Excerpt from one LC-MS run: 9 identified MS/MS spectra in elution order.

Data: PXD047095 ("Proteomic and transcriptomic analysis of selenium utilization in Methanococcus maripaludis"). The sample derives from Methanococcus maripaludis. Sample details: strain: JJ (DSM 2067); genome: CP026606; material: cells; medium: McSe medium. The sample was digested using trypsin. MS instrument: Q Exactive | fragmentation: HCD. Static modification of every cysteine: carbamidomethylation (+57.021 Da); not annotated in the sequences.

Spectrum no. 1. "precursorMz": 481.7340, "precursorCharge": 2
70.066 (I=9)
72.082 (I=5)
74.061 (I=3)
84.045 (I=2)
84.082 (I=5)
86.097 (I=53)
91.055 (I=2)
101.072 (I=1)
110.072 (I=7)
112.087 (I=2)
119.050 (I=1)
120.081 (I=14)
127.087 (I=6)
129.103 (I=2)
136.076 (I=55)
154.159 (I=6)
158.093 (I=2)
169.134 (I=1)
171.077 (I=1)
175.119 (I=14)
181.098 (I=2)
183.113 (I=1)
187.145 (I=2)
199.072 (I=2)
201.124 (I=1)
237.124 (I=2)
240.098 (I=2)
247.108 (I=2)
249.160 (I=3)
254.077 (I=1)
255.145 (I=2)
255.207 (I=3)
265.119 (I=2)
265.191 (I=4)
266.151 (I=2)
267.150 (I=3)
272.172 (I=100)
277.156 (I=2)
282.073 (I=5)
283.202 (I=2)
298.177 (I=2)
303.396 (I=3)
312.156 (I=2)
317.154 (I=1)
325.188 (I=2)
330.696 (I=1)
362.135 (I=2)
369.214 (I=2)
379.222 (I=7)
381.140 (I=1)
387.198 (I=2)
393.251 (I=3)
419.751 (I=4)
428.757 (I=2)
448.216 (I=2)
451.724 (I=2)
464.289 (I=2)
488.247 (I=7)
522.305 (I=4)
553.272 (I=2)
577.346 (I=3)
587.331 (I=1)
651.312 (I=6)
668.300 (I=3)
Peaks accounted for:
175.119,y1
272.172,y2
387.198,y3
488.247,y4
651.312,y5
199.072,b2
312.156,b3
158.093,y1-17
255.145,y2-17
317.154,y5-18^2
84.045,a1
171.077,a2
183.113,SL-18 internal
201.124,SL internal
237.124,YT-28 internal
247.108,YT-18 internal
249.160,LY-28 internal
265.119,YT internal
277.156,LY internal
70.066,imm. P
74.061,imm. T
86.097,imm. L/I
101.072,imm. Q
112.087,imm. R-17
136.076,imm. Y
Candidates:
* (pyro)-QSLYTDPR, 99%
Precursor error: +3.0 ppm | Cleavages seen: 6 of 7 | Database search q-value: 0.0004

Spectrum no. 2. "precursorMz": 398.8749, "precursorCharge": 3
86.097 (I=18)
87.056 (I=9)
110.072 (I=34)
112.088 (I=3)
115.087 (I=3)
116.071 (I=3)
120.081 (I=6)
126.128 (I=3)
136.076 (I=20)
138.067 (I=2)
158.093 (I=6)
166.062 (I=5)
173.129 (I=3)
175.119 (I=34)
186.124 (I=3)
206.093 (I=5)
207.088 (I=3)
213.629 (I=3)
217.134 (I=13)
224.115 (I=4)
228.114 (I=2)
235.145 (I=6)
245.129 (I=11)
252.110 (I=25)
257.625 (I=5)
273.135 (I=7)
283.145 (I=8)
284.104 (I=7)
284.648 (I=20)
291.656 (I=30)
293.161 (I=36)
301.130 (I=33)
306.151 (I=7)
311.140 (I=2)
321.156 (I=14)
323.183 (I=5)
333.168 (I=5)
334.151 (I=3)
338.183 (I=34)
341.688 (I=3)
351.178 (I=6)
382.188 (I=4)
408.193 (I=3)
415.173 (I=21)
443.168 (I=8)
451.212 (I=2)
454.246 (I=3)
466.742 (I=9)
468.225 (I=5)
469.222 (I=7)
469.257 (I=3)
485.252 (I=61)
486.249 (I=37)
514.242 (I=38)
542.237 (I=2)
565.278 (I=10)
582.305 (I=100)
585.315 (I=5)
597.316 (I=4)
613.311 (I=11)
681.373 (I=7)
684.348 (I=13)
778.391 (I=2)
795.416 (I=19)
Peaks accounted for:
175.119,y1
338.183,y2
485.252,y3
582.305,y4
291.656,y4^2
681.373,y5
795.416,y6
466.742,y7^2
514.242,b4
257.625,b4^2
613.311,b5
158.093,y1-17
321.156,y2-17
468.225,y3-17
565.278,y4-17
283.145,y4-17^2
778.391,y6-17
245.129,b2-18
382.188,b3-18
235.145,a2
486.249,a4
585.315,a5
224.115,HN-28 internal
252.110,HN internal
273.135,YH-28 internal
301.130,YH internal
311.140,FY internal
351.178,HNV internal
408.193,PFY internal
415.173,YHN internal
87.056,imm. N
110.072,imm. H
112.088,imm. R-17
120.081,imm. F
136.076,imm. Y
Candidates:
* VYHNVPFYR, 99%
Precursor error: +3.9 ppm | Cleavages seen: 7 of 8 | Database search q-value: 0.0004

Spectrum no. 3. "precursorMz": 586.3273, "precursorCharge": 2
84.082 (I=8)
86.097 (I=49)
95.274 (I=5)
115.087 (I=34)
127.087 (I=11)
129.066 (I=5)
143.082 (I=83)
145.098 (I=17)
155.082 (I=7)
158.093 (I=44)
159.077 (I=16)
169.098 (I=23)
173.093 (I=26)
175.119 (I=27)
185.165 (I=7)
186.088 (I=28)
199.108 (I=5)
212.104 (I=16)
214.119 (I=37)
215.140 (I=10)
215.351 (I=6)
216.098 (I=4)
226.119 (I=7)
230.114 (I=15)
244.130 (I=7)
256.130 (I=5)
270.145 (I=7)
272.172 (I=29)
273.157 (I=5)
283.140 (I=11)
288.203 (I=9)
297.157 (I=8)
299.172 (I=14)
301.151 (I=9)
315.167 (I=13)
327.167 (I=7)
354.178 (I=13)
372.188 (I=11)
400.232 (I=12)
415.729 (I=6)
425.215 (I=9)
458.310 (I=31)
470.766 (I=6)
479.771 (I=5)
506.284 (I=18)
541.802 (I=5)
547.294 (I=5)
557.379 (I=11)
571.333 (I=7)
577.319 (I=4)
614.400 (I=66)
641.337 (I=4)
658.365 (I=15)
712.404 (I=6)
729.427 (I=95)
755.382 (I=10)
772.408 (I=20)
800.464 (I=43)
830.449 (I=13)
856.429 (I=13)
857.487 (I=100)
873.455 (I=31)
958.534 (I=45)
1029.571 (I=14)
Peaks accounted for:
175.119,y1
288.203,y2
458.310,y4
557.379,y5
614.400,y6
729.427,y7
800.464,y8
857.487,y9
958.534,y10
479.771,y10^2
1029.571,y11
143.082,b2
214.119,b3
315.167,b4
372.188,b5
158.093,y1-17
712.404,y7-17
470.766,y10-18^2
506.284,y11-18^2
541.802,y12-18^2
297.157,b4-18
354.178,b5-18
425.215,b6-18
115.087,a2
577.319,p-18^2
129.066,GA internal
145.098,AT-28 internal
155.082,AT-18 internal
159.077,TG internal
173.093,AT internal
212.104,ATG-18 internal
226.119,AAT-18 internal
230.114,ATG internal
244.130,AAT internal
301.151,AATG internal
86.097,imm. L/I
Candidates:
* AAATGADGVGLLR, 99%
Precursor error: +3.7 ppm | Cleavages seen: 10 of 12 | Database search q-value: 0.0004

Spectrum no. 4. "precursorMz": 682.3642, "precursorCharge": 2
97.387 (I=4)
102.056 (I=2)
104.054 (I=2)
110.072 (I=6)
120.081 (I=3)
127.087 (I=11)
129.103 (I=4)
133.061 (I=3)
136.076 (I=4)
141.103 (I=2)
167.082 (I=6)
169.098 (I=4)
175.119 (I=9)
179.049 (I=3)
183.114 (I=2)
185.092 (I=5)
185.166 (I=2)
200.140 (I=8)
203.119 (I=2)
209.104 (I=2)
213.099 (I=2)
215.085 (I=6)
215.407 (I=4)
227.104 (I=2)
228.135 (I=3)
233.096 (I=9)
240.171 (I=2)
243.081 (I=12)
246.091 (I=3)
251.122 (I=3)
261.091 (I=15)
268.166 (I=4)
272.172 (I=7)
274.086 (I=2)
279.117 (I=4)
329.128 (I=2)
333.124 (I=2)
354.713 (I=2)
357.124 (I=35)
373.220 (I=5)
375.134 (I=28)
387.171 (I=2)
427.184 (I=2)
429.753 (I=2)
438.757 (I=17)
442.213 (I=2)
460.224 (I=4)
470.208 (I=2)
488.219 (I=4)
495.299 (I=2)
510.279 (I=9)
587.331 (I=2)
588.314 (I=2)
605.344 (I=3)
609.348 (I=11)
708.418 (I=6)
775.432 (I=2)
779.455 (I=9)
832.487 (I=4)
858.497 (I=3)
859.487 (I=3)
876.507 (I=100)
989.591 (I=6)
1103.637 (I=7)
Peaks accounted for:
175.119,y1
272.172,y2
373.220,y3
510.279,y4
609.348,y5
708.418,y6
354.713,y6^2
779.455,y7
876.507,y8
438.757,y8^2
989.591,y9
495.299,y9^2
1103.637,y10
261.091,b2
375.134,b3
488.219,b4
858.497,y8-18
859.487,y8-17
429.753,y8-18^2
243.081,b2-18
357.124,b3-18
470.208,b4-18
102.056,a1
233.096,a2
460.224,a4
141.103,PA-28 internal
169.098,PA internal
200.140,NL-28 internal
228.135,NL internal
246.091,MN internal
268.166,PAV internal
605.344,PAVVHT internal
104.054,imm. M
110.072,imm. H
Candidates:
* EMNLPAVVHTPR, 99%
Precursor error: +4.4 ppm | Cleavages seen: 10 of 11 | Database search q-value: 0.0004

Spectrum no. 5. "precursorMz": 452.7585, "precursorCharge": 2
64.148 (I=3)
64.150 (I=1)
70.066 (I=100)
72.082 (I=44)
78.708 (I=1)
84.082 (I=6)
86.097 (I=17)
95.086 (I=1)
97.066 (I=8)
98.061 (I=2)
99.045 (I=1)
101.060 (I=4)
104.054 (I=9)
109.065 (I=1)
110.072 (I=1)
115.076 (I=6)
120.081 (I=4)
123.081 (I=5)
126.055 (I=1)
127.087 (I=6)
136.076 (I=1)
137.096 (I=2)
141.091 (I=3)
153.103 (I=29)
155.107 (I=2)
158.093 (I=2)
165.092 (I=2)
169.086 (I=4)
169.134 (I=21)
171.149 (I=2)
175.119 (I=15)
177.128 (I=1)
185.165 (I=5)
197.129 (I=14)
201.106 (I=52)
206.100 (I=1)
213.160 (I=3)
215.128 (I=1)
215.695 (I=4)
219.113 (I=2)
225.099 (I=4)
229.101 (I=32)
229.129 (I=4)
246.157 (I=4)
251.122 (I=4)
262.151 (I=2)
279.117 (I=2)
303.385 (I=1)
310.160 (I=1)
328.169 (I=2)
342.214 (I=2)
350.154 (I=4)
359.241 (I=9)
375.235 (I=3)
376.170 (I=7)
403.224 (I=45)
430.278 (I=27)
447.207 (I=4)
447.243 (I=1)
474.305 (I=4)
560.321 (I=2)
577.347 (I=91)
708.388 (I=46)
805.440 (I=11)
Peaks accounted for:
175.119,y1
246.157,y2
359.241,y3
430.278,y4
577.347,y5
708.388,y6
805.440,y7
403.224,y7^2
197.129,b2
328.169,b3
158.093,y1-17
229.129,y2-17
342.214,y3-17
560.321,y5-17
310.160,b3-18
169.134,a2
201.106,PM-28 internal
219.113,FA internal
229.101,PM internal
251.122,MF-28 internal
279.117,MF internal
350.154,MFA internal
376.170,PMF internal
447.207,PMFA internal
70.066,imm. P
72.082,imm. V
86.097,imm. L/I
104.054,imm. M
120.081,imm. F
Candidates:
* VPMFAIAR, 99%
Precursor error: +2.7 ppm | Cleavages seen: 7 of 7 | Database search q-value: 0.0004 | From protein: Large ribosomal subunit protein eL39 (rpl39e, Q6M0V9)

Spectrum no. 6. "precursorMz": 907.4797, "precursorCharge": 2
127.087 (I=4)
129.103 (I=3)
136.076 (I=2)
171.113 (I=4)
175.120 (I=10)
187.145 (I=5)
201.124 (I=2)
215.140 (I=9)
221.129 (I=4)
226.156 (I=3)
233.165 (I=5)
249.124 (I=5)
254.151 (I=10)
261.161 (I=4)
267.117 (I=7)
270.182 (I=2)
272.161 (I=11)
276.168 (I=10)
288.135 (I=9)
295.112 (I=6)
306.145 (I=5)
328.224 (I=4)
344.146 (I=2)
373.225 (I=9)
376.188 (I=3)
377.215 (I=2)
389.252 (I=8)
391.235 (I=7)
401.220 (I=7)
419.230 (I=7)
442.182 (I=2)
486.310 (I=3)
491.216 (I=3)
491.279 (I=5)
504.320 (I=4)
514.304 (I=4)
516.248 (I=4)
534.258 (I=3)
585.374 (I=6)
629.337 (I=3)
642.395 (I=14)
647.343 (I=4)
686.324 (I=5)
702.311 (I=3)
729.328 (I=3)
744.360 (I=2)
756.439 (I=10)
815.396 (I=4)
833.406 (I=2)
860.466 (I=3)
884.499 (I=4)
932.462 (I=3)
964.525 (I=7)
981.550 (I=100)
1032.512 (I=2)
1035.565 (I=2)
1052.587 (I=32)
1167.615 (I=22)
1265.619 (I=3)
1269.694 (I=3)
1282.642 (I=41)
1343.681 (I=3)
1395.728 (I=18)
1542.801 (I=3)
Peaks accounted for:
175.120,y1
276.168,y2
389.252,y3
585.374,y5
642.395,y6
756.439,y7
884.499,y8
981.550,y9
491.279,y9^2
1052.587,y10
1167.615,y11
1282.642,y12
1395.728,y13
1542.801,y14
171.113,b2
272.161,b3
419.230,b4
647.343,b6
833.406,b8
964.525,y9-17
1035.565,y10-17
1265.619,y12-17
254.151,b3-18
401.220,b4-18
514.304,b5-18
629.337,b6-18
744.360,b7-18
815.396,b8-18
391.235,a4
187.145,LT-28 internal
215.140,LT internal
221.129,TF-28 internal
233.165,FL-28 internal
249.124,TF internal
261.161,FL internal
288.135,GTF-18 internal
306.145,GTF internal
344.146,LDD internal
376.188,FLD internal
491.216,FLDD internal
Candidates:
* LGTFLDDAPQNGPVLTR, 99%
Precursor error: +4.3 ppm | Cleavages seen: 14 of 16 | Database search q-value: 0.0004

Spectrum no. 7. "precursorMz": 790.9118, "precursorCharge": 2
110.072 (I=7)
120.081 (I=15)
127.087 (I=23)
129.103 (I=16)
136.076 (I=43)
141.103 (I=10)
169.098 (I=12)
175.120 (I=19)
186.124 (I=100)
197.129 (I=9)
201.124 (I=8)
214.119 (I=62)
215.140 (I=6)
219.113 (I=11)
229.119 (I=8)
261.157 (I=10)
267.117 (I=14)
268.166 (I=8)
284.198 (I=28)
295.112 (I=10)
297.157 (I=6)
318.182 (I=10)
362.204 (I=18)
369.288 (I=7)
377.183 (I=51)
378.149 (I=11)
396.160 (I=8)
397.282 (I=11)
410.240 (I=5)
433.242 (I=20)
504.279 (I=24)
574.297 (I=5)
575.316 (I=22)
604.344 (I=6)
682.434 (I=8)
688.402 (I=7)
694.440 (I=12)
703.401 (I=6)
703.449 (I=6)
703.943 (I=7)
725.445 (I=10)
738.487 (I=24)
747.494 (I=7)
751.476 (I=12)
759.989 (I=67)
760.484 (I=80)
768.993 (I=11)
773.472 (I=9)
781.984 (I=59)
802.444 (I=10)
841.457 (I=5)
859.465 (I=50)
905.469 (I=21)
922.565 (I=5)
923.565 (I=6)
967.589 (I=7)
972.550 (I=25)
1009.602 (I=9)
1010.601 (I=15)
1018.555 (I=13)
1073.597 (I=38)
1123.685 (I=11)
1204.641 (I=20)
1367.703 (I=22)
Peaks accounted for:
261.157,y2
362.204,y3
433.242,y4
504.279,y5
575.316,y6
688.402,y7
802.444,y8
859.465,y9
972.550,y10
1073.597,y11
1204.641,y12
1367.703,y13
214.119,b2
377.183,b3
129.103,y1-18
841.457,y9-18
186.124,a2
197.129,TL-18 internal
215.140,TL internal
267.117,YM-28 internal
295.112,YM internal
378.149,YMT-18 internal
396.160,YMT internal
136.076,imm. Y
Candidates:
* NVYMTLGNLAAATNK, 99%
Precursor error: +3.9 ppm | Cleavages seen: 12 of 14 | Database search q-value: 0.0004 | From protein: 5,10-methylenetetrahydromethanopterin reductase (mer, A0A7J9P8K4)

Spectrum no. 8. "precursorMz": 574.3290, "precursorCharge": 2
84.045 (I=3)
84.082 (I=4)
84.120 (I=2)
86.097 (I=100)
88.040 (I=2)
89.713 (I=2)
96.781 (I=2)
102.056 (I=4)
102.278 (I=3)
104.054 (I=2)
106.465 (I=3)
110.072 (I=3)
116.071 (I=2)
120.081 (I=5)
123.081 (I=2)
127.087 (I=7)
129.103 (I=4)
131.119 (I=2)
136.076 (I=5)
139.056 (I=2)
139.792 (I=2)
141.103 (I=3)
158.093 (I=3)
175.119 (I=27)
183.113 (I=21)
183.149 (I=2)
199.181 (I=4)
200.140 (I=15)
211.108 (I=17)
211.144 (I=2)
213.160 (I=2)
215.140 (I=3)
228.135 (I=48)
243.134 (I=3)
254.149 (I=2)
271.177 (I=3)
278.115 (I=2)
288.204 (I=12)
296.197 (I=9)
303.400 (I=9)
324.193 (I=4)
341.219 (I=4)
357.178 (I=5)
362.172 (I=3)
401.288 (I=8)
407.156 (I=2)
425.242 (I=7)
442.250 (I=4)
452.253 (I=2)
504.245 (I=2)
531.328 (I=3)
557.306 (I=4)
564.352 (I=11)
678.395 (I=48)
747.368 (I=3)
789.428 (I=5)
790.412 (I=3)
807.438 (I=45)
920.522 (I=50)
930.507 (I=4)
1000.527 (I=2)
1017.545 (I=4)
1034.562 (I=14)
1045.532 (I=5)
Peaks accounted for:
175.119,y1
288.204,y2
401.288,y3
564.352,y4
678.395,y5
807.438,y6
920.522,y7
1034.562,y8
228.135,b2
341.219,b3
747.368,b6
158.093,y1-17
271.177,y2-17
789.428,y6-18
790.412,y6-17
1017.545,y8-17
211.108,b2-17
324.193,b3-17
452.253,b4-18
200.140,a2
215.140,LE-28 internal
243.134,LE internal
278.115,NY internal
357.178,NLE internal
407.156,ENY internal
84.045,imm. E-18
86.097,imm. L/I
102.056,imm. E
136.076,imm. Y
Candidates:
* LNLENYILR, 99%
Precursor error: +3.3 ppm | Cleavages seen: 8 of 8 | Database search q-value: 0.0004 | From protein: UPF0280 protein MMP1236 (MMP1236, Q6LXW0)

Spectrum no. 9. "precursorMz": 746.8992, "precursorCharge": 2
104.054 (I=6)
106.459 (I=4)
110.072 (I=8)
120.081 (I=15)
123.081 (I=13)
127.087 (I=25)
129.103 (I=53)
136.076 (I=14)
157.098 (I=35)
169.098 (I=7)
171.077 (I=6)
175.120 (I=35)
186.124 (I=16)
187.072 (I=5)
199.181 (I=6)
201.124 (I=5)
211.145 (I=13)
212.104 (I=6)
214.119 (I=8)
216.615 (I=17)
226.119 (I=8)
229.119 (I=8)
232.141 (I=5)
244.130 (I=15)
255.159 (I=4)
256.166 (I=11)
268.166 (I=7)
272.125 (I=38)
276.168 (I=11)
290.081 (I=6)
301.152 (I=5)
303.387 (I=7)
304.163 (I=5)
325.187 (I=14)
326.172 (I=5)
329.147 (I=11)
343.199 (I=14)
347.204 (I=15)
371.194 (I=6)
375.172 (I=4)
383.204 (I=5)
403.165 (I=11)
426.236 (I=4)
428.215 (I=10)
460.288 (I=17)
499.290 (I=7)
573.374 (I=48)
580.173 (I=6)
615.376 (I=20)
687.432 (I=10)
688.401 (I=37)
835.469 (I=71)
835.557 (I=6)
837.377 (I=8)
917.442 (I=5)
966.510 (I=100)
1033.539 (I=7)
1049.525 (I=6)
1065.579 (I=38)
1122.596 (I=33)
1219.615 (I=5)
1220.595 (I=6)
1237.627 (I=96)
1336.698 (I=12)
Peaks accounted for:
175.120,y1
276.168,y2
347.204,y3
460.288,y4
573.374,y5
688.401,y6
835.469,y7
966.510,y8
1065.579,y9
1122.596,y10
1237.627,y11
1336.698,y12
157.098,b2
256.166,b3
371.194,b4
428.215,b5
1219.615,y11-18
1220.595,y11-17
129.103,a2
343.199,a4
201.124,DL-28 internal
229.119,DL internal
272.125,VDG internal
403.165,DGVM internal
104.054,imm. M
120.081,imm. F
Candidates:
* GVVDGVMFDLLATR, 99%
Precursor error: +5.6 ppm | Cleavages seen: 12 of 13 | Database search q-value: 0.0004